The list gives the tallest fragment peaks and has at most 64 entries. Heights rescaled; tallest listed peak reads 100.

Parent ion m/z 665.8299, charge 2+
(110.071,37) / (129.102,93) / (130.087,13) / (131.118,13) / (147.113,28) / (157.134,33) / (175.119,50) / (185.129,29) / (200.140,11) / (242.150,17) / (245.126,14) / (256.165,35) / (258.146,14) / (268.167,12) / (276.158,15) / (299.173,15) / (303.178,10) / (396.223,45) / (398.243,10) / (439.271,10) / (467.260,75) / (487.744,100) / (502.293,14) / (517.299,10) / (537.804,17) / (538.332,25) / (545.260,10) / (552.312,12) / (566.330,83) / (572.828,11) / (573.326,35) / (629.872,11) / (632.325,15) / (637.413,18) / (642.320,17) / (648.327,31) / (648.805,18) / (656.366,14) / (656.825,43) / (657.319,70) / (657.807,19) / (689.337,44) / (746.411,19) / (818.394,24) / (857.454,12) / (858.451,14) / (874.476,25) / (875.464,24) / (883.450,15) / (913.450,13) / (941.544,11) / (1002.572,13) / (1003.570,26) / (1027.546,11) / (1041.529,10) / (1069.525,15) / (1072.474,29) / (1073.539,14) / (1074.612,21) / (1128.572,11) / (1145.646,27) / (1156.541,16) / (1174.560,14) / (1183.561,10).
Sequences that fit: {"LQDREGPSWSR": "99%"}
Mods: none | Theoretical neutral mass: 1329.6426 Da | Precursor error: +2.0 ppm | Source protein: ABC transporter related (Amuc_0963, B2UQR0) | Protein positions: 240-250 | Neutral mass: 1329.645 Da | Order taken from the database: L1-Q2, R4-E5, P7-S10
Peak annotations: 175.119 [y1] | 242.150 [b2] | 245.126 [y2-NH3] | 487.744 [y8²⁺] | 545.260 [y9²⁺] | 632.325 [y5] | 642.320 [b5] | 656.825 [prec-H2O²⁺] | 657.319 [prec-NH3²⁺] | 689.337 [y6] | 1072.474 [y9-NH3] | 1156.541 [b10]

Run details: Sample species: Akkermansia muciniphila ATCC BAA-835. The sample: strain: MucT (ATCC BAA-835); material: cells; medium: basal medium; treatment: vehicle control; time: 12 h. The protein sample was treated with trypsin for digestion. Spectra were acquired by HCD fragmentation; the instrument was Orbitrap Exploris 480.